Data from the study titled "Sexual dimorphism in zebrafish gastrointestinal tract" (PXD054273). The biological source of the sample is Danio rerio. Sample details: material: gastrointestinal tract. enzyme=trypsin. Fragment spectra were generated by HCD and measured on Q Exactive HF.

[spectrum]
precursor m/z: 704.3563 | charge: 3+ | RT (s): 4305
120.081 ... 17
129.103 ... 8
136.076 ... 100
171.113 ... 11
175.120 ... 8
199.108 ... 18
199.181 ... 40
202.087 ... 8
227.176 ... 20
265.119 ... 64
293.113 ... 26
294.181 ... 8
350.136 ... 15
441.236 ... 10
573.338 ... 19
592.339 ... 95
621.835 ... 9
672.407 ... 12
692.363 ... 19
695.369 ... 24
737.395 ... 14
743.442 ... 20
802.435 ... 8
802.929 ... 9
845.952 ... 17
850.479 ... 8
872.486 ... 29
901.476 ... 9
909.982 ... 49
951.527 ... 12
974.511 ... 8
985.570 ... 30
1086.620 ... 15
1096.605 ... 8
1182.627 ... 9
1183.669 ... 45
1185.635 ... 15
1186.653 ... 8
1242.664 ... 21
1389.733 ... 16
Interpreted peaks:
136.08	imm Y
265.12	a2
909.98	y17^2
293.11	b2
695.37	y12^2
1242.66	y11
120.08	imm F
845.95	y15^2
1389.73	y12
350.14	b3
1185.64	y10
737.40	y6
951.53	y8
621.84	y11^2
901.48	y17-NH3^2
850.48	y7
802.44	y14^2
175.12	y1
974.51	y18^2
Sequence: YEGASTIFGPHTLSAYIQR
Reliability: very high, 99%
Competing matches: none
Modified residues: none
Monoisotopic mass: 2110.0484 Da
Share of listed intensity explained: 50%
Backbone bonds with an ion: 12 of 18
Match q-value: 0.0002
Taxon: Danio rerio
Residues the ladder does not order: T6-I7, P10-H11, S14-Q18